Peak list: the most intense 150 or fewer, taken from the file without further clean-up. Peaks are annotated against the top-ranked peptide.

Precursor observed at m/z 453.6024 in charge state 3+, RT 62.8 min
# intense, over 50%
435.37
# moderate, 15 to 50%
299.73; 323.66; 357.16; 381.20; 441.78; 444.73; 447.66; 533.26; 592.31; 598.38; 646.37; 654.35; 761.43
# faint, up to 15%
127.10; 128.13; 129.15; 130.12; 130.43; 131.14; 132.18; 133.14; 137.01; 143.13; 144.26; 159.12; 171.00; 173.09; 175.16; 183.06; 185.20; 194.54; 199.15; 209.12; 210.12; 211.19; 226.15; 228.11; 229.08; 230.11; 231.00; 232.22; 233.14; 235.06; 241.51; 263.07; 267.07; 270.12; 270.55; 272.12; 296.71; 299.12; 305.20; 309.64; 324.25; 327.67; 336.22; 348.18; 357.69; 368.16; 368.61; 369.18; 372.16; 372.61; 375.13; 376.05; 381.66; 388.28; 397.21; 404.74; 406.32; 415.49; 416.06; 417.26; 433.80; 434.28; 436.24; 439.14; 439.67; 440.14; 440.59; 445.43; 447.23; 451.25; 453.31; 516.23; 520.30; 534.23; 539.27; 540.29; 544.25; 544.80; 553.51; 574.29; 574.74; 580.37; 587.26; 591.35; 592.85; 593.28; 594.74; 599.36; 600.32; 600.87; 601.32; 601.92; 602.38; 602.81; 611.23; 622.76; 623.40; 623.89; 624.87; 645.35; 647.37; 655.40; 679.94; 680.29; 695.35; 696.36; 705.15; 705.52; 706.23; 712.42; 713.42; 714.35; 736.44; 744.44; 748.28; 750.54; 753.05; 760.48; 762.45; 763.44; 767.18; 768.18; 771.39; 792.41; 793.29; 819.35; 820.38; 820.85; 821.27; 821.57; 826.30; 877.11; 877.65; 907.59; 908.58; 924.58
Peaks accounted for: 299.73 is y2++; 323.66 is b4++; 357.16 is y3++; 381.20 is b5++; 447.66 is prec-H2O+++; 451.25 is y1; 533.26 is b3; 534.23 is b3 13C; 598.38 is y2; 599.36 is y2 13C; 646.37 is b4; 647.37 is b4 13C; 713.42 is y3; 714.35 is y3 13C; 761.43 is b5; 762.45 is b5 13C
Top candidate: (tmtpro)-NGGIDFK(tmtpro)
ID confidence: high
PTMs: a TMTpro tag on the N-terminus and a TMTpro tag on K7; Formula: C49[13C]14H101N11[15N]4O17; Theoretical neutral mass: 1357.7851 Da; Mass error: +0.2 ppm; Share of listed intensity explained: 35%; Cleavages seen: 4 of 6; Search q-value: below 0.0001; Protein's organism: Streptomyces formicae; Precursor neutral mass: 1357.785 Da; Residues the ladder does not order: N1-G3

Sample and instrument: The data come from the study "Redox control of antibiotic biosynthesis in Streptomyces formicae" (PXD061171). The origin of the sample is Streptomyces formicae. The sample: material: whole-cell biomass; medium: SFM agar; time: 5 days growth. The proteins underwent trypsin digestion. Spectra were acquired by CID fragmentation; the instrument was Orbitrap Eclipse. Fragment tolerance: 0.5 m/z.